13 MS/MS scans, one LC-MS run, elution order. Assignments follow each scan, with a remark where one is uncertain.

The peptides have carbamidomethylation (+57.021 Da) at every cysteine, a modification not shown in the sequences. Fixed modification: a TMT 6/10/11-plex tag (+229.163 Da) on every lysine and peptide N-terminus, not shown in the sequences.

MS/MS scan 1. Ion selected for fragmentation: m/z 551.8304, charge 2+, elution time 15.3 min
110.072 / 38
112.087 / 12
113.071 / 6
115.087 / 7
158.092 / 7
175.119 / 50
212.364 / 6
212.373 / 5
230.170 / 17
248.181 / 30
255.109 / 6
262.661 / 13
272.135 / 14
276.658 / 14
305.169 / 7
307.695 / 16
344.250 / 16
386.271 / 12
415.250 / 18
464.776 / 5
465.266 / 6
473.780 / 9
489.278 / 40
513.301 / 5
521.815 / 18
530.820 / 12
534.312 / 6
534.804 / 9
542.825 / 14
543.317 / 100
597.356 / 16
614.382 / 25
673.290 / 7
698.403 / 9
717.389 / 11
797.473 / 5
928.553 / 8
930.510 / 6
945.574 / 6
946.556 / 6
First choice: RIDTVNR
Probability: 0.95
Share of listed intensity explained: 55%
Cleavages seen: 3 of 6
Stretches of unproven order: I2-D3, T4-N6
Peaks accounted for:
- y1, 175.12
- y4, 489.28
- y6, 717.39
- b1, 386.27
- b3, 614.38
- b6^2+, 464.78
- y1-NH3, 158.09
- y2-NH3, 272.14
- b3-NH3, 597.36
- b4-NH3, 698.40
- b5-NH3, 797.47
- prec-H2O^2+, 542.83
- prec-NH3^2+, 543.32
- immonium R-NH3, 112.09
- cleaved tag, 230.17

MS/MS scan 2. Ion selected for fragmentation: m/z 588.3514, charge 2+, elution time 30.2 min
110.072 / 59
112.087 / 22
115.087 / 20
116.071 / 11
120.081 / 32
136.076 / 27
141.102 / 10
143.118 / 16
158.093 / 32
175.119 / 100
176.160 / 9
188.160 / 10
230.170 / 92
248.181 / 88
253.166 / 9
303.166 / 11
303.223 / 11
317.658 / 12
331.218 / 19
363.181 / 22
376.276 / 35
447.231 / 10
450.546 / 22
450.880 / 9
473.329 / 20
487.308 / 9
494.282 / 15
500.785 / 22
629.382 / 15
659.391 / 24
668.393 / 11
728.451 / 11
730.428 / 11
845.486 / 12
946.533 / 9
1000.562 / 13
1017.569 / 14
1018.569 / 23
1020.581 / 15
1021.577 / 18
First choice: TSVAAATGLR
Probability: 0.90
Share of listed intensity explained: 35%
Cleavages seen: 4 of 9
Stretches of unproven order: S2-A5, T7-L9
Peaks accounted for:
- y1, 175.12
- y9, 845.49
- b1, 331.22
- b5, 659.39
- b6, 730.43
- y1-NH3, 158.09
- a1, 303.22
- immonium R-NH3, 112.09
- cleaved tag, 230.17

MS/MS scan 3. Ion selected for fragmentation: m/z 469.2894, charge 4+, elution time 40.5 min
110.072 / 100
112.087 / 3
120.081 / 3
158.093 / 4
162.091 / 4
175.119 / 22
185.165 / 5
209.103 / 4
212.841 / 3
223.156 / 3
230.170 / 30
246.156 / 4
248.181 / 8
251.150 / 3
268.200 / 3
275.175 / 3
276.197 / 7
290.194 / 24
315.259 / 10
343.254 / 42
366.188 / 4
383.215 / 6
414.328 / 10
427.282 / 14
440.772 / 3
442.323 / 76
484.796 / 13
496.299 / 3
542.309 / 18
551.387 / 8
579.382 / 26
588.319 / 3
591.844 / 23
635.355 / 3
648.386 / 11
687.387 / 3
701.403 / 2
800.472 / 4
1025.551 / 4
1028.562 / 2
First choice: LVHLVDDKIHAR
Probability: 0.99
Share of listed intensity explained: 90%
Cleavages seen: 11 of 11
Stretches of unproven order: none
Peaks accounted for:
- y1, 175.12
- y2, 246.16
- y3, 383.22
- y4, 496.30
- y5^2+, 427.28
- y6^2+, 484.80
- y7^2+, 542.31
- y8^2+, 591.84
- y9^2+, 648.39
- b1, 343.25
- b2, 442.32
- b3, 579.38
- b3^2+, 290.19
- y1-NH3, 158.09
- y3-NH3, 366.19
- a1, 315.26
- a2, 414.33
- a3, 551.39
- internal HA, 209.10
- internal HL-CO, 223.16
- internal HL, 251.15
- internal DDK, 588.32
- internal VDDK, 687.39
- internal DDKI, 701.40
- immonium H, 110.07
- immonium R-NH3, 112.09
- cleaved tag, 230.17

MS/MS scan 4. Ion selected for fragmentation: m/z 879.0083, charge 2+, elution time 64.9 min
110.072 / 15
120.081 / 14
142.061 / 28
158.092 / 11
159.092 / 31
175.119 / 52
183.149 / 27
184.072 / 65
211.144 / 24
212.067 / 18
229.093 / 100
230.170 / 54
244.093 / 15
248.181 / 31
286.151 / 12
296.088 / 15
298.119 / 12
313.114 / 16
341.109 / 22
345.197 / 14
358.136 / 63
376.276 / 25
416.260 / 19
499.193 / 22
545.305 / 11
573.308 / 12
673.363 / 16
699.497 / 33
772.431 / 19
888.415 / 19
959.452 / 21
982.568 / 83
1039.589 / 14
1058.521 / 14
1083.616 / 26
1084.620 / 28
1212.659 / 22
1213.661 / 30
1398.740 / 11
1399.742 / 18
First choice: DVEAEDAVPLIK
Probability: 0.90
Share of listed intensity explained: 18%
Cleavages seen: 6 of 11
Stretches of unproven order: V2-E3, A4-D6, P9-I11
Peaks accounted for:
- y1, 376.28
- y4, 699.50
- b1, 345.20
- b3, 573.31
- b6, 888.42
- b7, 959.45
- b8, 1058.52
- cleaved tag, 230.17

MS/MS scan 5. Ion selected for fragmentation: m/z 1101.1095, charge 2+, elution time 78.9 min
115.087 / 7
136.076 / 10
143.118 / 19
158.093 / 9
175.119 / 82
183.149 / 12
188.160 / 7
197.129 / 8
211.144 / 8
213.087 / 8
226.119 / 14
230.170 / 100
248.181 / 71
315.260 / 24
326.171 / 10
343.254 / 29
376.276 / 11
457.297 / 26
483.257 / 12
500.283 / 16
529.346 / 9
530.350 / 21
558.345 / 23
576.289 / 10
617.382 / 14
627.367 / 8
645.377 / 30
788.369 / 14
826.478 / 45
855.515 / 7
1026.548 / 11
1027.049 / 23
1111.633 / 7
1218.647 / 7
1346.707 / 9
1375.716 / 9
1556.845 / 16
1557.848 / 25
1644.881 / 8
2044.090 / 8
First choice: LNTSPLGAGALAGTTFPIDR
Probability: 0.90
Share of listed intensity explained: 63%
Cleavages seen: 9 of 19
Stretches of unproven order: P5-L6, G7-A8, G9-A10, L11-F16, P17-D19
Peaks accounted for:
- y1, 175.12
- y4, 500.28
- y12, 1218.65
- y14, 1346.71
- y16, 1556.85
- b1, 343.25
- b2, 457.30
- b3, 558.35
- b4, 645.38
- b6, 855.52
- b10, 1111.63
- y1-NH3, 158.09
- y4-NH3, 483.26
- b4-H2O, 627.37
- a1, 315.26
- a3, 530.35
- a4, 617.38
- internal PL-CO, 183.15
- internal PL, 211.14
- internal PID, 326.17
- cleaved tag, 230.17
- y16 iso1, 1557.85

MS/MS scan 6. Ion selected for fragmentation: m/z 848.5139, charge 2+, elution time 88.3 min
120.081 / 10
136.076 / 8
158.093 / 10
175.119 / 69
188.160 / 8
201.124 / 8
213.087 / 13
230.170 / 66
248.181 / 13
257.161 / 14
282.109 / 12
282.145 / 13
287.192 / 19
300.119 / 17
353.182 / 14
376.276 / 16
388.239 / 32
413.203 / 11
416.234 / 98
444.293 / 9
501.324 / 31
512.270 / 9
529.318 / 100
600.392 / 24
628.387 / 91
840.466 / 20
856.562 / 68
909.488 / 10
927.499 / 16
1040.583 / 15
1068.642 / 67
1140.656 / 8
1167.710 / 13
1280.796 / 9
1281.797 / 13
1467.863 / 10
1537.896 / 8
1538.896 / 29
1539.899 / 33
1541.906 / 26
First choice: GELVPDSLVLGLVR
Probability: 0.99
Share of listed intensity explained: 81%
Cleavages seen: 9 of 13
Stretches of unproven order: P5-D6, V9-L10, G11-V13
Peaks accounted for:
- y1, 175.12
- y4, 444.29
- y8, 856.56
- y10, 1068.64
- y11, 1167.71
- y12, 1280.80
- b1, 287.19
- b2, 416.23
- b3, 529.32
- b4, 628.39
- b6, 840.47
- b7, 927.50
- b8, 1040.58
- y1-NH3, 158.09
- y2-NH3, 257.16
- b7-H2O, 909.49
- a2, 388.24
- a3, 501.32
- a4, 600.39
- internal SL, 201.12
- internal PD, 213.09
- internal PDS-H2O, 282.11
- internal PDS, 300.12
- internal PDSL, 413.20
- internal PDSLV, 512.27
- cleaved tag, 230.17
- y12 iso1, 1281.80

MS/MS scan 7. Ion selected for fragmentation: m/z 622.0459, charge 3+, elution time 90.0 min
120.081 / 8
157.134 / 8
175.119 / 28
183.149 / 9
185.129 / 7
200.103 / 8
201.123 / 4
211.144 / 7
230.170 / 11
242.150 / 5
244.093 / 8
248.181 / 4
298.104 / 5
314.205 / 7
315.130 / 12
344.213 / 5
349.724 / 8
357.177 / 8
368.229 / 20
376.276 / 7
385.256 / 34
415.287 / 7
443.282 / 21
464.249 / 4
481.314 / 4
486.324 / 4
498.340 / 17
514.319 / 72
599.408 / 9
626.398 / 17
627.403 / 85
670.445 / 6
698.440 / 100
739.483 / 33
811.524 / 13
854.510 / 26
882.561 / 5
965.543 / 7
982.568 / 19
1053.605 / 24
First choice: GGVALAIAQDLQLPIR
Probability: 0.99
Share of listed intensity explained: 93%
Cleavages seen: 13 of 15
Stretches of unproven order: G1-G2, P14-I15
Peaks accounted for:
- y1, 175.12
- y3, 385.26
- y4, 498.34
- y5, 626.40
- y6, 739.48
- y7, 854.51
- y8, 982.57
- y9, 1053.61
- b2, 344.21
- b3, 443.28
- b4, 514.32
- b5, 627.40
- b6, 698.44
- b7, 811.52
- b8, 882.56
- y3-NH3, 368.23
- y4-NH3, 481.31
- y8-NH3, 965.54
- a3, 415.29
- a4, 486.32
- a5, 599.41
- a6, 670.45
- internal AL-CO, 157.13
- internal LP-CO, 183.15
- internal AL, 185.13
- internal AQ, 200.10
- internal LP, 211.14
- internal LQ, 242.15
- internal QD, 244.09
- internal AQD, 315.13
- internal QDL, 357.18
- cleaved tag, 230.17

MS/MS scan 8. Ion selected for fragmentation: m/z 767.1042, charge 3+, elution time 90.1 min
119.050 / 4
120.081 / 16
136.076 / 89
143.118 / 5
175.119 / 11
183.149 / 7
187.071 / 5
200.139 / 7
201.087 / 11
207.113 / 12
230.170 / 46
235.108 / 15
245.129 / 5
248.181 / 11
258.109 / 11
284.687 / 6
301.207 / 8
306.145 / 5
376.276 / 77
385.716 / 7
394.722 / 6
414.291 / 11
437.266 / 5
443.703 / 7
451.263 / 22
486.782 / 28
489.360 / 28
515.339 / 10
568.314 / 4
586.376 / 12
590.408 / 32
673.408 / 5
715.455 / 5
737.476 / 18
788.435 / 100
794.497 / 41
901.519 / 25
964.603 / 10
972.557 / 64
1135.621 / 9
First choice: AITASDIAYAEGLGFTIK
Probability: 0.99
Share of listed intensity explained: 82%
Cleavages seen: 15 of 17
Stretches of unproven order: A10-E11, G12-L13
Peaks accounted for:
- y1, 376.28
- y2, 489.36
- y3, 590.41
- y4, 737.48
- y5, 794.50
- y7, 964.60
- b1, 301.21
- b2, 414.29
- b3, 515.34
- b4, 586.38
- b5, 673.41
- b6, 788.44
- b7, 901.52
- b8, 972.56
- b9, 1135.62
- internal EG, 187.07
- internal AE, 201.09
- internal AY-CO, 207.11
- internal AY, 235.11
- internal AEG, 258.11
- internal AYA, 306.15
- immonium F, 120.08
- immonium Y, 136.08
- cleaved tag, 230.17

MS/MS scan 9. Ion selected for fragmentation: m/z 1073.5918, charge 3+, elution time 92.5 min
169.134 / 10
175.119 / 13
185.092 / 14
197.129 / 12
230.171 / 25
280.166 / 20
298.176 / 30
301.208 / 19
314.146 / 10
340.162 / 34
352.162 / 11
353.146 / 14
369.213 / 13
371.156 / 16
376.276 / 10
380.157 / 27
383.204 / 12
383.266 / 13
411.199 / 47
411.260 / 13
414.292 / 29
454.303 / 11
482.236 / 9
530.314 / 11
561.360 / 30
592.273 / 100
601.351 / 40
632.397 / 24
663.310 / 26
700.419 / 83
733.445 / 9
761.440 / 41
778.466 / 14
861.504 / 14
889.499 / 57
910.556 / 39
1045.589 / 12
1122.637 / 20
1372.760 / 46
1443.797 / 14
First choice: QTAAVPLPDPGSEVAIAPVVTTTQTWALR
Probability: 0.90
Share of listed intensity explained: 31%
Cleavages seen: 8 of 28
Stretches of unproven order: Q1-A3, P6-L7, P8-D9, P10-I16, P18-L28
Peaks accounted for:
- y1, 175.12
- y12, 1372.76
- y13, 1443.80
- b3, 530.31
- b4, 601.35
- b5, 700.42
- b7, 910.56
- b9, 1122.64
- internal PGSE, 371.16
- cleaved tag, 230.17

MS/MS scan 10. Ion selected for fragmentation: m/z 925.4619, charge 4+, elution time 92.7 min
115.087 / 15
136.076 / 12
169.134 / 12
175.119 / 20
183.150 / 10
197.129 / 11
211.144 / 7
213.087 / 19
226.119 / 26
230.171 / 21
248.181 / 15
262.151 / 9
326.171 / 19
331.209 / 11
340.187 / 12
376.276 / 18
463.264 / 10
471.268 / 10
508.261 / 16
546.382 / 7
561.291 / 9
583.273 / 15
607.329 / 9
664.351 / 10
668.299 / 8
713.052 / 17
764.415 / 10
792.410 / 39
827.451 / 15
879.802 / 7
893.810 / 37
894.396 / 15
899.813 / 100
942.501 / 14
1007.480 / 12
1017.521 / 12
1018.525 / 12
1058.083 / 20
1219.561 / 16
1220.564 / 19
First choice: YDVGQPQPVEPIELTGVDAELPDLPEGYGESR
Probability: 0.90
Share of listed intensity explained: 40%
Cleavages seen: 11 of 31
Stretches of unproven order: Y1-D2, P6-Q7, P8-L21, P22-D23, P25-E26, G27-E30
Peaks accounted for:
- y1, 175.12
- y2, 262.15
- y6, 668.30
- y8, 894.40
- y9, 1007.48
- y11, 1219.56
- b2, 508.26
- b3, 607.33
- b4, 664.35
- b5, 792.41
- b7, 1017.52
- a5, 764.42
- internal PVE, 326.17
- internal EPI, 340.19
- immonium Y, 136.08
- cleaved tag, 230.17
- b7 iso1, 1018.53
- y11 iso1, 1220.56

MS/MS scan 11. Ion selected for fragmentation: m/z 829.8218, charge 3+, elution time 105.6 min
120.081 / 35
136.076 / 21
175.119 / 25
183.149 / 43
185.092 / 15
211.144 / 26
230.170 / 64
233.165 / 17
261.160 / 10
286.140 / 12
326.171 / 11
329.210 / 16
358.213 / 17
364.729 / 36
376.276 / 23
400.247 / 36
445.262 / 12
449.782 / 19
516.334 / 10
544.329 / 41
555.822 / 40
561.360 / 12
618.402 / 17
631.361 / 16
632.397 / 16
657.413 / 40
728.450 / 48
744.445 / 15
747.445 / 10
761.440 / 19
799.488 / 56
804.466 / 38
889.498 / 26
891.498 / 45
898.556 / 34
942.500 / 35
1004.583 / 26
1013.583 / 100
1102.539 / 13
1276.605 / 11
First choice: SQVLAAVDPIFILSGEKLE
Probability: 0.99
Share of listed intensity explained: 66%
Cleavages seen: 12 of 18
Stretches of unproven order: S1-Q2, P9-I12, K17-E19
Peaks accounted for:
- y3, 618.40
- y4, 747.45
- y5, 804.47
- y6, 891.50
- y7, 1004.58
- b2, 445.26
- b3, 544.33
- b4, 657.41
- b5, 728.45
- b6, 799.49
- b7, 898.56
- b8, 1013.58
- a3, 516.33
- internal PI-CO, 183.15
- internal PI, 211.14
- internal IF-CO, 233.17
- internal IF, 261.16
- internal AVD, 286.14
- internal DPI, 326.17
- internal PIF, 358.21
- internal SGEK, 631.36
- immonium F, 120.08
- cleaved tag, 230.17

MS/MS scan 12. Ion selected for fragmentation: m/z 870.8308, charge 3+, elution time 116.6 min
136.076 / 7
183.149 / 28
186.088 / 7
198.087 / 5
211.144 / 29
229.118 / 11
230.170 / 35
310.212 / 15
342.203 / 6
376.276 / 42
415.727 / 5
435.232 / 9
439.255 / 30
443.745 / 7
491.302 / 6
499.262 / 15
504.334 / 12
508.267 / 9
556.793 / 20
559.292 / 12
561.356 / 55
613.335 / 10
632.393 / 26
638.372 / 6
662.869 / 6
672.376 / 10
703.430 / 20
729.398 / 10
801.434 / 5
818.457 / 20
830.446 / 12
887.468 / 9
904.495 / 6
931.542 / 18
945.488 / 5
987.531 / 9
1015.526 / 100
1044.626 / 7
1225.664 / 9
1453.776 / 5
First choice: VDDLGTGQPLVELILDAAGQK
Probability: 0.50
Close rivals: VDDLGTGQPLVELIIDAAGQK (prob. 0.50)
Peaks accounted for under the best match:
- y1, 376.28
- y2, 504.33
- y3, 561.36
- y4, 632.39
- y5, 703.43
- y6, 818.46
- y7, 931.54
- y8, 1044.63
- b3, 559.29
- b4, 672.38
- b5, 729.40
- b6, 830.45
- b7, 887.47
- b8, 1015.53
- b10, 1225.66
- b12, 1453.78
- y6-NH3, 801.43
- a8, 987.53
- internal PL-CO, 183.15
- internal GQ, 186.09
- internal PL, 211.14
- internal DL, 229.12
- internal PLV, 310.21
- internal LVE, 342.20
- internal PLVE, 439.26
- cleaved tag, 230.17

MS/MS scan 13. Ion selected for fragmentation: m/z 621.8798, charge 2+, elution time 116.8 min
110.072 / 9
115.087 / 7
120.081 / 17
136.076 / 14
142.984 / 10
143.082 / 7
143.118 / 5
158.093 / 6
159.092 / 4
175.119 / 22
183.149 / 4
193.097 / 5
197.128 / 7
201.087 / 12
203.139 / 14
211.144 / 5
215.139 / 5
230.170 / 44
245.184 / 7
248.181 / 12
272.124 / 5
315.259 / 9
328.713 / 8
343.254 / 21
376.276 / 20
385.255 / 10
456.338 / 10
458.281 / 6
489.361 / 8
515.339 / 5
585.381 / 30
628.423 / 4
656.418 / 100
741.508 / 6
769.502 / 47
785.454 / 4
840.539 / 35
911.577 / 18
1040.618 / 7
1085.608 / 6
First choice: LLEAIAAELA
Probability: 0.99
Share of listed intensity explained: 65%
Cleavages seen: 8 of 9
Stretches of unproven order: L9-A10
Peaks accounted for:
- y2, 203.14
- b1, 343.25
- b2, 456.34
- b3, 585.38
- b4, 656.42
- b5, 769.50
- b6, 840.54
- b7, 911.58
- b8, 1040.62
- a1, 315.26
- a4, 628.42
- a5, 741.51
- internal AA-CO, 115.09
- internal AA, 143.08
- internal EA, 201.09
- internal AAE, 272.12
- cleaved tag, 230.17

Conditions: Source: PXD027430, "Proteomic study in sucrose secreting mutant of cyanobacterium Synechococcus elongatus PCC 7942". The biological source of the sample is Synechococcus elongatus PCC 7942 = FACHB-805. Sample details: strain: PCC 7942. Digestion protease: trypsin. Instrument for these spectra: Q Exactive HF.